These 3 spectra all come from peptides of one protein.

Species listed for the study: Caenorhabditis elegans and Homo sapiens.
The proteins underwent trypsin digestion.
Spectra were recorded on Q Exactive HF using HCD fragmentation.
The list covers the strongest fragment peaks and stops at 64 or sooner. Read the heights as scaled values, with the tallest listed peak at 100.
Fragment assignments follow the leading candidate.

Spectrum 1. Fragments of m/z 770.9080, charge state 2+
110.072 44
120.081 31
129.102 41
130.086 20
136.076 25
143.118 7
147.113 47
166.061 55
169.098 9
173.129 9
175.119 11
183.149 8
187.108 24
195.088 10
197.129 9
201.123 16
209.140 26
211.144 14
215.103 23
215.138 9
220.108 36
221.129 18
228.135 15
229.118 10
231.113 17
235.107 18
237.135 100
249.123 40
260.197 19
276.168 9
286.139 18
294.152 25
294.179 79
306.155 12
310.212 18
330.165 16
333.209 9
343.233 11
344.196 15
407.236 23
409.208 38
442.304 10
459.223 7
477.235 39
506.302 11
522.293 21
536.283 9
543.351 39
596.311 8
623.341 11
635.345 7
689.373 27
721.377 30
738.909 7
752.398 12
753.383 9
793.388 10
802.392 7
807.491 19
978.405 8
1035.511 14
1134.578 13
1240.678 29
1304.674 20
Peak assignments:
ion	m/z
b2	237.135
y1	147.113
Imm-H	110.072
y1-18	129.102
y12^2	721.377
y11-64	1240.678
y12-64^2	689.373
a2	209.140
b3	294.152
b4	407.236
y1-17	130.086
y11	1304.674
y2	260.197
b9	1035.511
b10	1134.578
y4	506.302
y3-64	343.233
b7	793.388
y4-64	442.304
b5	536.283
y5	635.345
precursor-64^2	738.909
Top candidate: VHGLEQEIEVM(+15.99)LK
Confidence in the match: 99%

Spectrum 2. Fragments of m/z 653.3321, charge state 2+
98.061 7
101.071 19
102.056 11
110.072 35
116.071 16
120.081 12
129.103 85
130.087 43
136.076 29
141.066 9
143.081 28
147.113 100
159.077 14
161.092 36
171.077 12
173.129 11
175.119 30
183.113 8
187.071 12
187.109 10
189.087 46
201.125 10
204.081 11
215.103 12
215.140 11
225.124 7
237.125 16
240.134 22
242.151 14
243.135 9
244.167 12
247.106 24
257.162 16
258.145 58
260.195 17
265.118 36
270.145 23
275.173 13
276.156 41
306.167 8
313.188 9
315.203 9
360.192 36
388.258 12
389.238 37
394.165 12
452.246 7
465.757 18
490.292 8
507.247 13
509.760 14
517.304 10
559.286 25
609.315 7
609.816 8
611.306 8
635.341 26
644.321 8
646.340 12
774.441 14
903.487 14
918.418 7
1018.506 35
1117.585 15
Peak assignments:
ion	m/z
y1	147.113
y1-18	129.103
y2-17	258.145
b2	189.087
y1-17	130.087
a2	161.092
y8	1018.506
y9^2	559.286
b3-18	270.145
Imm-Q	101.071
y2-18	257.162
y9	1117.585
y8^2	509.760
y7	903.487
y6	774.441
int. LQ	242.151
b9-18^2	507.247
y2	275.173
b2-18	171.077
y5	646.340
y3	388.258
int. VD	215.103
int. EL-28	215.140
Imm-E	102.056
int. TV-28	173.129
int. TV	201.125
y4	517.304
int. VD-28	187.109
int. EL	243.135
precursor-18^2	644.321
y10^2	609.816
int. TV-18	183.113
y7^2	452.246
int. EL-18	225.124
b8	918.418
Top candidate: STVDEKEELQK
Confidence in the match: 99%

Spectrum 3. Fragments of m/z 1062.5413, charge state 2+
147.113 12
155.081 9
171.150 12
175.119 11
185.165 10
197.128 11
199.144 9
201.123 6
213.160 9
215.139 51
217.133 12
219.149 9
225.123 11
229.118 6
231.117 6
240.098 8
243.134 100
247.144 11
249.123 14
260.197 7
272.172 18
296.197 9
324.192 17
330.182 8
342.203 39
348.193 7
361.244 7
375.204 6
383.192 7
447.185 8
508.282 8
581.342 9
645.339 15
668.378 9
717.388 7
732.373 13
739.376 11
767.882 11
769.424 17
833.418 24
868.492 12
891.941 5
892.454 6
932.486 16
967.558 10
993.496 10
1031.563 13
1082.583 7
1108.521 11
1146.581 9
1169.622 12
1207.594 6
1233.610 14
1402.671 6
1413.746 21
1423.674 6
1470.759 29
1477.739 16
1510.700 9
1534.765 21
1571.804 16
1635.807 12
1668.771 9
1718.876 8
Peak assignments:
ion	m/z
b2	243.134
a2	215.139
b3	342.203
y14-64	1470.759
y7	833.418
y14	1534.765
y13-64	1413.746
b3-18	324.192
y7-64	769.424
y8	932.486
y13	1477.739
y15-64	1571.804
y5	645.339
y11	1233.610
int. FT	249.123
y9	1031.563
y6	732.373
y1	147.113
y8-64	868.492
y15	1635.807
int. VV-28	171.150
y11-64	1169.622
y13^2	739.376
int. VF	247.144
b2-18	225.123
y14^2	767.882
y9-64	967.558
int. LV-28	185.165
int. VF-28	219.149
int. LV	213.160
int. VV	199.144
int. GP	155.081
y10	1146.581
y5-64	581.342
y16-64	1718.876
y4	508.282
int. VFT-18	330.182
int. PFSD	447.185
y3	361.244
y10-64	1082.583
y2	260.197
int. VFT	348.193
int. VT	201.123
y16^2	891.941
Top candidate: ELVFTGPFSDVVTSHM(+15.99)TLK
Confidence in the match: 99%

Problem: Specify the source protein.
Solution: Major sperm protein (vpr-1, O44782, Caenorhabditis elegans).

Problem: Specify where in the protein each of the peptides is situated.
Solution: ELVFTGPFSDVVTSHMTLK (15-33), STVDEKEELQK (179-189), VHGLEQEIEVMLK (191-203).

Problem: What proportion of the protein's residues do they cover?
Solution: Coverage = 43/245 residues = 18%.